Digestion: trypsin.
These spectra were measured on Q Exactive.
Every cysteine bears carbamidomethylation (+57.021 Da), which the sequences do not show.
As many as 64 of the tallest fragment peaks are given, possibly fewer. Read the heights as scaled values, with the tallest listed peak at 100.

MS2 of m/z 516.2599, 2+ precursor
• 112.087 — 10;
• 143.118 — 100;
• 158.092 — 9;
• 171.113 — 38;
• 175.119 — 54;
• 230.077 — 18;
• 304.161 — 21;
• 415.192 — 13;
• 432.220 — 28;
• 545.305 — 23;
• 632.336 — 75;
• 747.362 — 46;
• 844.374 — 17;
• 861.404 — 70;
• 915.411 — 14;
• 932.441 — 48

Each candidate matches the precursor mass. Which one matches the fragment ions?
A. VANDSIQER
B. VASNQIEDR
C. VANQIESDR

Choose A, VANDSIQER. The b and y ions that match come to 9 for A, 4 for B and 5 for C.

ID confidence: almost certain, 99%
Labelled peaks:
mz,ion
112.087,immonium R-NH3
143.118,a2
158.092,y1-NH3
171.113,b2
175.119,y1
230.077,int ND
304.161,y2
415.192,y3-NH3
432.220,y3
545.305,y4
632.336,y5
747.362,y6
844.374,y7-NH3
861.404,y7
915.411,y8-NH3
932.441,y8